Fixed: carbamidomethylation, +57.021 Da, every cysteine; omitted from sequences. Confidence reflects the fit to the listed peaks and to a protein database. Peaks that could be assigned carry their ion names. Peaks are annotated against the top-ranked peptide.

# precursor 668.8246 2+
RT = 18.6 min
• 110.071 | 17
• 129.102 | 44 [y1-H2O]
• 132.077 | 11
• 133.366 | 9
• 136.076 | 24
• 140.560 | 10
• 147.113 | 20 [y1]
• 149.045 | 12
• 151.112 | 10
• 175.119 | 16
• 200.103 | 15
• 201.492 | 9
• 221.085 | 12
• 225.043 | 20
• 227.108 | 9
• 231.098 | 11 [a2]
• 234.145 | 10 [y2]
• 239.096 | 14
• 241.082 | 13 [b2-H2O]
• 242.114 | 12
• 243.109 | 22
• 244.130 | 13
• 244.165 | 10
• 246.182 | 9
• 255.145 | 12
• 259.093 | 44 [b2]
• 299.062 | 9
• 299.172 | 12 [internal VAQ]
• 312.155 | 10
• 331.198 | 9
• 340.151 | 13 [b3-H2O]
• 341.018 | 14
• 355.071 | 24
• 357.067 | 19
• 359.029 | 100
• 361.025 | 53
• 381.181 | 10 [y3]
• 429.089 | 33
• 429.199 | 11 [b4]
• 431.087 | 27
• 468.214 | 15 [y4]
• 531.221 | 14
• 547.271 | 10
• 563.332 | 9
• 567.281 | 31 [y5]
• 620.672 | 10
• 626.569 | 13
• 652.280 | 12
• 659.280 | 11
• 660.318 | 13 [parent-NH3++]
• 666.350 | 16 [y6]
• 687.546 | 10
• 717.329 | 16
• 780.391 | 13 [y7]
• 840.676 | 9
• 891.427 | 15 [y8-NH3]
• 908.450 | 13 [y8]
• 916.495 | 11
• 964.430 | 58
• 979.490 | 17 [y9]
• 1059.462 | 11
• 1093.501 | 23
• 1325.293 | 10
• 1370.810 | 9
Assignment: EEVAQNVVSM[Oxidation]SK
Certainty: near certain
Modifications: oxidation on M10
Molecular formula: C54H93N15O22S
Monoisotopic mass: 1335.6340 Da
Mass error: +0.5 ppm
Intensity explained: 29%
Bonds covered: 10 of 11
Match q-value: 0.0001
Protein match: N-myc-interactor (NMI, Q13287)
Position in protein: 112-123
Taxon: Homo sapiens
Neutral mass: 1335.635 Da

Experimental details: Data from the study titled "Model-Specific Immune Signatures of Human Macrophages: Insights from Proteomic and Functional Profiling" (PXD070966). The analysed material came from Homo sapiens. Conditions of this sample: material: PBMC-derived macrophages; treatment: untreated; time: 48 h; medium: RPMI-1640 with 5% human serum and M-CSF. The proteins underwent trypsin digestion. Run on Orbitrap Exploris 480, fragmented with HCD.